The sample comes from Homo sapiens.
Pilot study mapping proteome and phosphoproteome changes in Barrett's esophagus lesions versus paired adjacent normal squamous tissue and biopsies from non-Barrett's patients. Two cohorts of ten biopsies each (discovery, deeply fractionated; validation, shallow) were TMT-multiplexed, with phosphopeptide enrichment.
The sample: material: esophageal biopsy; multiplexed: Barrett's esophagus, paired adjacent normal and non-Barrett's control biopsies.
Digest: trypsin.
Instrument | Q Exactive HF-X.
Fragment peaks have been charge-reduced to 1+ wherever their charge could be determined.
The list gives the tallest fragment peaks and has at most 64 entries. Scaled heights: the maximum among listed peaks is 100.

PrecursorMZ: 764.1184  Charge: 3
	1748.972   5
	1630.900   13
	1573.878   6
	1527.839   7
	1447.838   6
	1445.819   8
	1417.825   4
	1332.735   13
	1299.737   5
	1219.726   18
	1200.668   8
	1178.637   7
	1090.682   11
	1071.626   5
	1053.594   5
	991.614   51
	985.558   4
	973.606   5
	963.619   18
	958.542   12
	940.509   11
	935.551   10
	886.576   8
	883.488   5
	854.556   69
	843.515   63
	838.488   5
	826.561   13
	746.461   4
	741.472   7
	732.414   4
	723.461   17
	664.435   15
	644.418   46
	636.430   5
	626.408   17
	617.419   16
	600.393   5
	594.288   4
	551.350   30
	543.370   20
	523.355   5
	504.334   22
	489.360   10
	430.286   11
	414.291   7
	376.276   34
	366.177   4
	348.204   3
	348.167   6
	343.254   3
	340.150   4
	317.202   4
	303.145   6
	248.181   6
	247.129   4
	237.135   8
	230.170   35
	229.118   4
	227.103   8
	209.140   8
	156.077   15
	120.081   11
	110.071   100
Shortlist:
1. (tmt)-SLLTPLHVEIDPEIQK(tmt) 0.99
Modifications: a TMT 6/10/11-plex tag on the N-terminus and a TMT 6/10/11-plex tag on K16
Elemental formula: C99[13C]8H178N22[15N]2O30
Monoisotopic mass: 2289.3350 Da
Precursor mass error: -0.7 ppm
Share of listed intensity explained: 73%
Bonds covered: 15 of 15
Protein: Keratin, type II cytoskeletal 4 (KRT4, P19013)
Residues: 117-132
Protein's organism: Homo sapiens
Peptide ends: one end was not made by the enzyme
Order not shown by the fragments: none
Identified fragments: 376.28 [y1], 504.33 [y2], 617.42 [y3], 746.46 [y4], 843.52 [y5], 958.54 [y6], 1071.63 [y7], 1200.67 [y8], 1299.74 [y9], 317.20 [b1], 430.29 [b2], 543.37 [b3], 644.42 [b4], 741.47 [b5], 854.56 [b6], 991.61 [b7], 1090.68 [b8], 1219.73 [b9], 1447.84 [b11], 600.39 [y3-NH3], 626.41 [b4-H2O], 723.46 [b5-H2O], 973.61 [b7-H2O], 826.56 [a6], 963.62 [a7], 209.14 [HV-CO internal], 227.10 [PE internal], 229.12 [VE internal], 237.14 [HV internal], 348.17 [HVE-H2O internal], 348.20 [PLH internal], 366.18 [HVE internal], 110.07 [Imm-H], 230.17 [intact tag]